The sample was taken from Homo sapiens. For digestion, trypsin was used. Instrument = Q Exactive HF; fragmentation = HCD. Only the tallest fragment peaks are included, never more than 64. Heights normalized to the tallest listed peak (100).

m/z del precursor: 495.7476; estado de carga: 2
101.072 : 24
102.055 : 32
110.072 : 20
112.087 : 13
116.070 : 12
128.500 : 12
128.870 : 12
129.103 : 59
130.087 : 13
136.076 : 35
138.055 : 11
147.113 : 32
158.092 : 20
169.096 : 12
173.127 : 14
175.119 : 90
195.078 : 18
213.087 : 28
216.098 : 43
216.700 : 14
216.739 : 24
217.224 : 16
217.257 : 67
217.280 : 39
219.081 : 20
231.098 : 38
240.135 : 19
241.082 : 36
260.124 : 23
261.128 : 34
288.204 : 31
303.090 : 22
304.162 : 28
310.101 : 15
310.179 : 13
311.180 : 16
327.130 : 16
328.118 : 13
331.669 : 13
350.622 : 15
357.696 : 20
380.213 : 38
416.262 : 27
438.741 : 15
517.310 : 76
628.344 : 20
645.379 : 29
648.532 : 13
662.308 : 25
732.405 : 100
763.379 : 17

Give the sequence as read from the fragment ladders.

The precursor at m/z 495.7476 with charge 2+ has a neutral mass of 989.481 Da.

y series read C-terminus first; origin at water plus a proton (19.018):
y1 175.119: +156.101 = R
y2 288.204: +113.085 = L/I
y3 416.262: +128.058 = Q
y4 517.310: +101.048 = T
y6 732.405: +215.095 = maybe N + T, or Q + S; order not shown
From the final y ion to the whole peptide (MH+): 258.08 = possibly E + E

Result: (258.08 Da)(215.095 Da)TQLR, incomplete where a mass is shown. Mass does not tell L from I, so L stands for either.

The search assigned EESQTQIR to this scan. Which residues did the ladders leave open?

- EE: calculated 258.085, observed 258.08
- SQ: calculated 215.091, observed 215.095
The peptide's calculated mass is 989.478 Da.

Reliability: 0.99
Fragment ions:
175.12,y(1)
288.20,y(2)
416.26,y(3)
517.31,y(4)
732.41,y(6)
158.09,y(1)-NH3
628.34,y(5)-NH3
357.70,y(6)-H2O++
241.08,b(2)-H2O
328.12,b(3)-H2O
102.06,a(1)
231.10,a(2)
101.07,immonium Q
112.09,immonium R-NH3